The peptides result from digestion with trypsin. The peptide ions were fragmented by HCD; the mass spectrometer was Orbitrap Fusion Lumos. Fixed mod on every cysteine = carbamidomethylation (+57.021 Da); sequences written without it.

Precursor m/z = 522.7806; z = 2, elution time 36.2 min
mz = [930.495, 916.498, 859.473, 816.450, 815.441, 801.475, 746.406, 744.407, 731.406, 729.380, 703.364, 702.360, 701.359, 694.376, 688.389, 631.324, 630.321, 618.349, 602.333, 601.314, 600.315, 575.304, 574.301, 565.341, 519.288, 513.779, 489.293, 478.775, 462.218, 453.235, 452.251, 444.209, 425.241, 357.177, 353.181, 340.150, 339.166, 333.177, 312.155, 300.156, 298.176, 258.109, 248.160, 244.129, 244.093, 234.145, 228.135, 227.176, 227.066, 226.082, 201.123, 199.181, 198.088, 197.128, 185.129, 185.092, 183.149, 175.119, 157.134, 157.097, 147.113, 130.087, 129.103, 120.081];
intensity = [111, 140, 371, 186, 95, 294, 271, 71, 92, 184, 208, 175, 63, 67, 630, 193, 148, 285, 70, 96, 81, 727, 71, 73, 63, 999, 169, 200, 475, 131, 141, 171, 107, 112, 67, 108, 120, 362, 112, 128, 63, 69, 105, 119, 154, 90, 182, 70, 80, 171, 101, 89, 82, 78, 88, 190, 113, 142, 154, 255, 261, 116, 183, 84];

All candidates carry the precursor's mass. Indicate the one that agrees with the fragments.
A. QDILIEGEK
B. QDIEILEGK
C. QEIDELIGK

A (QDILIEGEK).

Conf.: very strong
Explained peaks:
147.113 → y(1)
333.177 → y(3)
462.218 → y(4)
575.304 → y(5)
688.389 → y(6)
801.475 → y(7)
916.498 → y(8)
244.093 → b(2)
357.177 → b(3)
129.103 → y(1)-H2O
130.087 → y(1)-NH3
444.209 → y(4)-H2O
226.082 → b(2)-H2O
227.066 → b(2)-NH3
339.166 → b(3)-H2O
340.150 → b(3)-NH3
452.251 → b(4)-H2O
453.235 → b(4)-NH3
565.341 → b(5)-H2O
694.376 → b(6)-H2O
513.779 → p-H2O(2+)
199.181 → internal IL-CO
227.176 → internal IL
300.156 → internal IEG